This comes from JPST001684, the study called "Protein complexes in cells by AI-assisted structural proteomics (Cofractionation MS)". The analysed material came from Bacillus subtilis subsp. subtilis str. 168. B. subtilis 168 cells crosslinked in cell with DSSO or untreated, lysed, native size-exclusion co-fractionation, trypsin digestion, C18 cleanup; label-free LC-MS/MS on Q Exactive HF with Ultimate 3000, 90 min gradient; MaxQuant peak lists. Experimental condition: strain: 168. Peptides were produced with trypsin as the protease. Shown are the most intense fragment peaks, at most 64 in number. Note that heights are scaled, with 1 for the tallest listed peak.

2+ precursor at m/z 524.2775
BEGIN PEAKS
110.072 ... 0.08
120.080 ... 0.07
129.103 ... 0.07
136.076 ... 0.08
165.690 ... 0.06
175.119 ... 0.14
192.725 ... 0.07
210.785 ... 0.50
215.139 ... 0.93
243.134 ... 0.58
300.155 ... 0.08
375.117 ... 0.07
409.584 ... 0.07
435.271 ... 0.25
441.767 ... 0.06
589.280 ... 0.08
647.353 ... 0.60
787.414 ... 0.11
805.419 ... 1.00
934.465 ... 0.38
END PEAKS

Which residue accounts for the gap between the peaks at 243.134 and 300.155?
Subtraction gives 57.021, which matches the residue mass of glycine (G) (57.021).

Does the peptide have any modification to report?
None.

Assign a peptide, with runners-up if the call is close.
IEGTPDLFR, firm, 99%

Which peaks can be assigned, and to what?
- y1, 175.119
- y3, 435.271
- y5, 647.353
- y7, 805.419
- y8, 934.465
- b2, 243.134
- b3, 300.155
- y7-H2O, 787.414
- a2, 215.139
- imm. F, 120.080

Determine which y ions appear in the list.
y1, y3, y5, y7 and y8.

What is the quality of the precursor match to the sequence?
That is an error of +0.8 ppm, since the calculated m/z is 524.2771.